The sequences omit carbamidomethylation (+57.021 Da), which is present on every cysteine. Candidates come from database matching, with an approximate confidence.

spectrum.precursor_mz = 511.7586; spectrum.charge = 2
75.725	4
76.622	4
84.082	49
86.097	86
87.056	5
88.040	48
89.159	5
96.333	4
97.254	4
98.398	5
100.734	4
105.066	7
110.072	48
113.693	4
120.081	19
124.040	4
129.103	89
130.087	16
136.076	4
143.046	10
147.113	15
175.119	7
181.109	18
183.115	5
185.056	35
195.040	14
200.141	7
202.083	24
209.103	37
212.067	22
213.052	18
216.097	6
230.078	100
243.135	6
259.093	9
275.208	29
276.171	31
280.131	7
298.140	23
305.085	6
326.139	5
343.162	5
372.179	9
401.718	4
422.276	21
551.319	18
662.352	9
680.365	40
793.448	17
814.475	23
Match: DNIEEFKK (prob. 90%)
Modified residues: none; Formula: C45H71N11O16; Precursor error: -5.3 ppm; Matched intensity: 70%; Protein match: Protein disulfide-isomerase (SMACR_00384, A0A8S8ZR77); Taxon: Sordaria macrospora; Precursor neutral mass: 1021.503 Da; Order not shown by the fragments: D1-N2
Peak annotations: b2 at 230.078; y1-H2O at 129.103; imm L/I at 86.097; imm K-NH3 at 84.082; a1 at 88.040; y5 at 680.365; internal FK at 276.171; y2 at 275.208; a2 at 202.083; b2-H2O at 212.067; y3 at 422.276; imm F at 120.081; b2-NH3 at 213.052; y4 at 551.319; y6 at 793.448; y1-NH3 at 130.087; y1 at 147.113; internal IEE at 372.179; y5-H2O at 662.352; internal EE at 259.093; internal IE at 243.135; imm N at 87.056; b3 at 343.162; b3-NH3 at 326.139

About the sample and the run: Source organism: Sordaria macrospora. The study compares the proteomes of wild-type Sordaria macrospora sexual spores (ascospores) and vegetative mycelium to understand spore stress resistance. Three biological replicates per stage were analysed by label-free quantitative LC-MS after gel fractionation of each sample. The sample: genotype: wild type; medium: SWG medium. For digestion, trypsin was used. MS2 spectra: HCD, acquired on Q Exactive HF.